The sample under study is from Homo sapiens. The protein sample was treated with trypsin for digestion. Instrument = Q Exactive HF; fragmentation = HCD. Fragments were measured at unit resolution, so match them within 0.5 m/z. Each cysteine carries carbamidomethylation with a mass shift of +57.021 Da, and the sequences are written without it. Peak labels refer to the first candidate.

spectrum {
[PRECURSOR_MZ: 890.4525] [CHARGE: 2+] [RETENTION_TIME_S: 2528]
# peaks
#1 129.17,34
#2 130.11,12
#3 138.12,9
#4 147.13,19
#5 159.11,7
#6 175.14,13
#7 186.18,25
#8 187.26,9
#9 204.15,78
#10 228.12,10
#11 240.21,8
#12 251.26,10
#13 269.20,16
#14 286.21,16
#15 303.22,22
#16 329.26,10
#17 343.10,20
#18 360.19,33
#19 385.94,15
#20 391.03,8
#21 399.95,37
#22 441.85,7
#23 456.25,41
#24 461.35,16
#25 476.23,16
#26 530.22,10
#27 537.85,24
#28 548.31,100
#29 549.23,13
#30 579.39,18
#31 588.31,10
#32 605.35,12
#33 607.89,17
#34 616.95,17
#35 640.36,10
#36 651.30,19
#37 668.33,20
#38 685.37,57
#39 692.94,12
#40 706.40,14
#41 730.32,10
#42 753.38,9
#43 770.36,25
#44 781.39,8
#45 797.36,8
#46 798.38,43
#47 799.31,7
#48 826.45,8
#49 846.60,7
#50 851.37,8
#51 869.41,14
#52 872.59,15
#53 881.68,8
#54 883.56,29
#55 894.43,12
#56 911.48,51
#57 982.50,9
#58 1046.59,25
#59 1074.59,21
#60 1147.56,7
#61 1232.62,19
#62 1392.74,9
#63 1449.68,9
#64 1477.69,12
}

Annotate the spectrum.
147.13 (y1 +K) | 204.15 (y2 +G) | 303.22 (y3 +V) | 360.19 (y4 +G) | 461.35 (y5 +T) | 605.35 (y7 +GS) | 706.40 (y8 +T) | 869.41 (y9 +Y) | 982.50 (y10 +L) | 286.21 (b2 +ER) | 685.37 (b5 +FDH) | 798.38 (b6 +I) | 911.48 (b7 +L) | 1074.59 (b8 +Y) | 537.85 (b8^2) | 1477.69 (b13) | 129.17 (y1-18) | 186.18 (y2-18) | 269.20 (b2-17) | 530.22 (b4-18) | 668.33 (b5-17) | 781.39 (b6-17) | 894.43 (b7-17) | 770.36 (a6) | 883.56 (a7) | 1046.59 (a8) | 1147.56 (a9) | 1392.74 (a12) | 548.31 (y6 or b4) | 588.31 (y7-17 or b9^2) | 607.89 (y12-18^2 or b10-18^2) | 616.95 (y12^2 or b10^2) | 1232.62 (b10 or y12) | 881.68 (precursor-18^2) | 799.31 (b6 iso1)

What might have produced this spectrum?
ERFDHILYTGSTGVGK [secure]

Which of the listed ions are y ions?
y1, y2, y3, y4, y5, y7, y8, y9 and y10.

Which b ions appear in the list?
b2, b5, b6, b7, b8 and b13.

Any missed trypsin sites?
1 altogether: after R2.